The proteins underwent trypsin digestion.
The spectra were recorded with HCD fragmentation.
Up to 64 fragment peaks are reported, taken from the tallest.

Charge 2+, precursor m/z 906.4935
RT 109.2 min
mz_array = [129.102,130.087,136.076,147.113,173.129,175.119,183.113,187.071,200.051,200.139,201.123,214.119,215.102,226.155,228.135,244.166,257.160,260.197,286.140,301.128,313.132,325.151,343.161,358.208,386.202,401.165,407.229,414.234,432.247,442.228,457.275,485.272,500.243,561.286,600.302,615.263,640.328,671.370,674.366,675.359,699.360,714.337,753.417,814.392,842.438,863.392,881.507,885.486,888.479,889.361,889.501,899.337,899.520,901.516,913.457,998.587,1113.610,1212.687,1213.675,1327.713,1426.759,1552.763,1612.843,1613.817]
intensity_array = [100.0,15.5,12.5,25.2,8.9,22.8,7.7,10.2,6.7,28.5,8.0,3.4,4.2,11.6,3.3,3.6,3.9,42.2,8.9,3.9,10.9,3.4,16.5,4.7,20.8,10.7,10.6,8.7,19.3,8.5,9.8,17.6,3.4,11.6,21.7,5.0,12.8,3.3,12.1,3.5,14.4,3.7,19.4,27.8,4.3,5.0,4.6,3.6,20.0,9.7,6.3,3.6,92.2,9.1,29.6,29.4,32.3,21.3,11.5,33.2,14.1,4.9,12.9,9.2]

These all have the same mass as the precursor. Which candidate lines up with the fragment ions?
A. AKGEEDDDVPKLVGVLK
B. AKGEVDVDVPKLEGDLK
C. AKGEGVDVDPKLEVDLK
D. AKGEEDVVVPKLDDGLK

Option B. Series b and y, matched ions: 8 for A, 21 for B, 8 for C and 9 for D.

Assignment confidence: very high, 99%
Peaks accounted for: 129.102 [y1-H2O], 130.087 [y1-NH3], 147.113 [y1], 183.113 [b2-NH3], 187.071 [int(GE)], 200.139 [b2], 215.102 [int(VD)], 226.155 [int(PK)], 257.160 [b3], 260.197 [y2], 286.140 [int(GEV)], 358.208 [a4], 386.202 [b4], 401.165 [int(GEVD)], 414.234 [y4-H2O], 432.247 [y4], 457.275 [a5], 485.272 [b5], 561.286 [y5], 600.302 [b6], 640.328 [int(PKLEGD)], 671.370 [a7], 674.366 [y6], 699.360 [b7], 814.392 [b8], 881.507 [y8-H2O], 899.520 [y8], 913.457 [b9], 998.587 [y9], 1113.610 [y10], 1212.687 [y11], 1327.713 [y12], 1426.759 [y13], 1552.763 [b15], 1612.843 [y15]